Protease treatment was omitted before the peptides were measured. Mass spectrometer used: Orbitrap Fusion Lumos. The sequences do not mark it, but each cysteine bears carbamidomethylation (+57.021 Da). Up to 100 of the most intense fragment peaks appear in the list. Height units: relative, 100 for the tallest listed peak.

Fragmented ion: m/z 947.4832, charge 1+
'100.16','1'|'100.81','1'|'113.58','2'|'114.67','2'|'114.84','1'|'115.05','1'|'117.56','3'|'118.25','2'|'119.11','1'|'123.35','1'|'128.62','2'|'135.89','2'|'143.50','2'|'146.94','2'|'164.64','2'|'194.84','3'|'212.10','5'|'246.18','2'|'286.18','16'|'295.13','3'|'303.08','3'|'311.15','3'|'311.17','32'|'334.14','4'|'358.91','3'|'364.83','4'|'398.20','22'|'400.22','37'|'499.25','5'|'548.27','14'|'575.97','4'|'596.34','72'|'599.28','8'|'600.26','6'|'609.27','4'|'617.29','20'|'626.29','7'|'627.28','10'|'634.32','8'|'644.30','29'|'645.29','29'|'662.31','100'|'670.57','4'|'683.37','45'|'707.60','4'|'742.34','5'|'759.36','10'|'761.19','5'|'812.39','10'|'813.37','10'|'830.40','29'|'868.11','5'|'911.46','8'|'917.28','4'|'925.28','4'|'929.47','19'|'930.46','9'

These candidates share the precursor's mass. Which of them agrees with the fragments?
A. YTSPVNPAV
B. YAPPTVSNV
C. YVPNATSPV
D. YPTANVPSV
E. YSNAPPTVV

Candidate A, YTSPVNPAV. b and y ions matched to peaks: 8 for A, 1 for B, 1 for C, 1 for D and 1 for E.

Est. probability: 0.99
Annotation:
212.10 → int(NP)
286.18 → y3
311.17 → int(PVN)
398.20 → int(SPVN)
400.22 → y4
548.27 → b5
596.34 → y6
634.32 → a6
644.30 → b6-18
645.29 → b6-17
662.31 → b6
683.37 → y7
742.34 → b7-17
759.36 → b7
812.39 → b8-18
813.37 → b8-17
830.40 → b8
929.47 → precursor-18
930.46 → precursor-17